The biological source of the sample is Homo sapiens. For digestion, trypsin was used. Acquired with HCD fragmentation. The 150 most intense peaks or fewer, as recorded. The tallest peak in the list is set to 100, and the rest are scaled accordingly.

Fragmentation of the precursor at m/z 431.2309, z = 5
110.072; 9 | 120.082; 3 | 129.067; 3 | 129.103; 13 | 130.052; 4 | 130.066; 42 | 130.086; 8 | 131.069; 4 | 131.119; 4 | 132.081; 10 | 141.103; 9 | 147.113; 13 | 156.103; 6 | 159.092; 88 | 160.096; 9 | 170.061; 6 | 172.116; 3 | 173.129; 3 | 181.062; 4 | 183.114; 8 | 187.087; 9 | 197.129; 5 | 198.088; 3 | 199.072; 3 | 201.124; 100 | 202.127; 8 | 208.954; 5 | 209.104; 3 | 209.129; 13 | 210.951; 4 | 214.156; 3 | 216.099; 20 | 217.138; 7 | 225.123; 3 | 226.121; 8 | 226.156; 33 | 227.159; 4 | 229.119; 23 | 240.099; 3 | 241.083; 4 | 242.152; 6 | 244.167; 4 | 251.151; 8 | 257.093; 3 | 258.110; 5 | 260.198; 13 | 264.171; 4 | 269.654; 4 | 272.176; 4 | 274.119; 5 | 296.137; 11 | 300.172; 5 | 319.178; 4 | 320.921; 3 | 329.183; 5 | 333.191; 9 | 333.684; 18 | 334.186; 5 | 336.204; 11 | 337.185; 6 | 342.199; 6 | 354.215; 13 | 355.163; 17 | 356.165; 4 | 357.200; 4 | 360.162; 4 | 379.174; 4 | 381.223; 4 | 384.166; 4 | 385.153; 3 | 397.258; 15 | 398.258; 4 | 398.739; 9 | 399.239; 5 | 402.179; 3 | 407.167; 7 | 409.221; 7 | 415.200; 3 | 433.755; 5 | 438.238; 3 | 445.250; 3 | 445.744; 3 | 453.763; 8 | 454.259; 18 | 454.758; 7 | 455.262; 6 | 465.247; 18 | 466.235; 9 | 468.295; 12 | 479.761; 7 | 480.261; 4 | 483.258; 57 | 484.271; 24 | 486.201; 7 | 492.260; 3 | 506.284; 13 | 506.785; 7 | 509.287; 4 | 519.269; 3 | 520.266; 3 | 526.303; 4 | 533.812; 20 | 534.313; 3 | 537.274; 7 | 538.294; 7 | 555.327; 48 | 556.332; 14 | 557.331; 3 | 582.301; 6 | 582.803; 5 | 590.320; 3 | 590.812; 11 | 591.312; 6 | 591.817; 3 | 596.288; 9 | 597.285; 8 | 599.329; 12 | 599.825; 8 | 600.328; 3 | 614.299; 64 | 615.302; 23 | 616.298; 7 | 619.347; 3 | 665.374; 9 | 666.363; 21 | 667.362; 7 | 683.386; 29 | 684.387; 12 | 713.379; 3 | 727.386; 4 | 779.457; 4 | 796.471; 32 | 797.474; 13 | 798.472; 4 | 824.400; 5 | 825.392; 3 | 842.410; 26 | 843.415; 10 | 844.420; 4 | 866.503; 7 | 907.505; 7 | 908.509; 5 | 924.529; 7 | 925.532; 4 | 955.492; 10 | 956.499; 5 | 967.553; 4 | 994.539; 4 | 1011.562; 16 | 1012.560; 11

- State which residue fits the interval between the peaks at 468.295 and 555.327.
  A difference of 87.032 is observed; it matches serine (S), residue mass 87.032.

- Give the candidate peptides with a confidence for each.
  KPQEMIDIWSQLQSAHLK
Probability correct: 99%

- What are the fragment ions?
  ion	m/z
immonium H	110.072
y1-H2O+	129.103
y1-NH3+	130.086
y1+	147.113
immonium W	159.092
immonium W M+1	160.096
int SQ-H2O	198.088
int ID-CO	201.124
int ID-CO M+1	202.127
int AH	209.104
b2-NH3+	209.129
int QL-CO	214.156
int SQ	216.099
int PQ	226.121
b2+	226.156
b2+ M+1	227.159
int ID	229.119
int QE-H2O	240.099
int QL	242.152
int HL	251.151
int QE	258.110
y2+	260.198
y5-NH3++	269.654
int IW-CO	272.176
int WS	274.119
int SAH	296.137
int IW	300.172
int SQL	329.183
y6-H2O++	333.191
y6-NH3++	333.684
y6-NH3++ M+1	334.186
b3-H2O+	336.204
b3-NH3+	337.185
y6++	342.199
b3+	354.215
int PQE	355.163
int PQE M+1	356.165
int MID	360.162
int WSQ-H2O	384.166
y3+	397.258
y3+ M+1	398.258
y7++	398.739
y7++ M+1	399.239
int WSQ	402.179
int SAHL	409.221
int DIW	415.200
y8-H2O++	453.763
y8-NH3++	454.259
y8-NH3++ M+1	454.758
a4+	455.262
b4-H2O+	465.247
b4-NH3+	466.235
y4+	468.295
b4+	483.258
int PQEM	486.201
y9++	506.284
y9++ M+1	506.785
y5+	555.327
y5+ M+1	556.332
y5+ M+2	557.331
y10-H2O++	590.320
y10-NH3++	590.812
y10-NH3++ M+1	591.312
y10-NH3++ M+2	591.817
b5-H2O+	596.288
y10++	599.329
b5+	614.299
b5+ M+1	615.302
y6-H2O+	665.374
y6-NH3+	666.363
y6-NH3+ M+1	667.362
y6+	683.386
y6+ M+1	684.387
y12++	713.379
b6+	727.386
y7+	796.471
y7+ M+1	797.474
y7+ M+2	798.472
b7-H2O+	824.400
b7-NH3+	825.392
b7+	842.410
b7+ M+1	843.415
b7+ M+2	844.420
y8-NH3+	907.505
y8-NH3+ M+1	908.509
y8+	924.529
y8+ M+1	925.532
b8+	955.492
b8+ M+1	956.499
y9-NH3+	994.539
y9+	1011.562
y9+ M+1	1012.560

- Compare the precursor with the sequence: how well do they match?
  Error +1.6 ppm vs. calculated m/z 431.2302.